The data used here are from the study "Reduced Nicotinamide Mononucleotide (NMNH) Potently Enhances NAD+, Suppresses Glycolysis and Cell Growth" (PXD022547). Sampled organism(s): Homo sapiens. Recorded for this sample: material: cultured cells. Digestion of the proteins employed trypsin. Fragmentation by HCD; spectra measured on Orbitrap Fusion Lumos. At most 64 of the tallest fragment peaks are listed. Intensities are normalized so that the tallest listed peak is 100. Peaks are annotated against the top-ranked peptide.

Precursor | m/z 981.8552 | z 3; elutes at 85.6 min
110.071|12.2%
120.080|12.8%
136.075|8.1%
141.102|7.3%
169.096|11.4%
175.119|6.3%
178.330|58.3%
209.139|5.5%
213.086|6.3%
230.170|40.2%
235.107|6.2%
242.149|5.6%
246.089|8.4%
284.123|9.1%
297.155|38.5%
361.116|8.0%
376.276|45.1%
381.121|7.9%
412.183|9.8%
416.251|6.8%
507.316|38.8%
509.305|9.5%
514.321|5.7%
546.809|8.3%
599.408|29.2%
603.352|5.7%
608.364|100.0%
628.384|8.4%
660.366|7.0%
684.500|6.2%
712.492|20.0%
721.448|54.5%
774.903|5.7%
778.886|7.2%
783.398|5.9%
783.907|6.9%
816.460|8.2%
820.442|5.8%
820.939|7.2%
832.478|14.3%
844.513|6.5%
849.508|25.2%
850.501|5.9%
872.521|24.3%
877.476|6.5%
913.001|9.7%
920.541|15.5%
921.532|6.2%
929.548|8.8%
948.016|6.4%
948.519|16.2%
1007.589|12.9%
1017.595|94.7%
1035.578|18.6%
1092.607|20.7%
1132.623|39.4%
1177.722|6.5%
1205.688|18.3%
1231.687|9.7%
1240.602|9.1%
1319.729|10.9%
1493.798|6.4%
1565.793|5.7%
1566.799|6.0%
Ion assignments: 120.08 (immonium F); 136.08 (immonium Y); 141.10 (PA-CO internal); 169.10 (PA internal); 213.09 (DP internal); 230.17 (cleaved tag); 242.15 (b2); 246.09 (NM internal); 284.12 (DPA internal); 297.16 (PAQ internal); 361.12 (NMD internal); 376.28 (y1); 381.12 (C[Carbamidomethyl]YG internal); 412.18 (DPAQ internal); 416.25 (y5-H2O^2); 507.32 (y2); 509.31 (y7^2); 546.81 (b7^2); 599.41 (b3); 603.35 (b8^2); 608.36 (y3); 660.37 (b9^2); 684.50 (a4); 712.49 (b4); 721.45 (y4); 774.90 (b11-NH3^2); 783.40 (b11^2); 783.91 (b11^2 13C); 832.48 (y5-NH3); 849.51 (y5); 872.52 (b5); 920.54 (y6); 1007.59 (a6); 1017.60 (y7); 1035.58 (b6); 1092.61 (b7); 1132.62 (y8); 1205.69 (b8); 1231.69 (y9); 1319.73 (b9); 1493.80 (y11); 1565.79 (b11); 1566.80 (b11 13C)
ID: IQK[TMT6plex]LC[Carbamidomethyl]YGLNMDFVDPAQITMK[TMT6plex]
Confidence: 99%
Monoisotopic mass: 2942.5474 Da
Protein: Ribonucleoside-diphosphate reductase large subunit (RRM1, P23921)
Precursor neutral mass: 2942.544 Da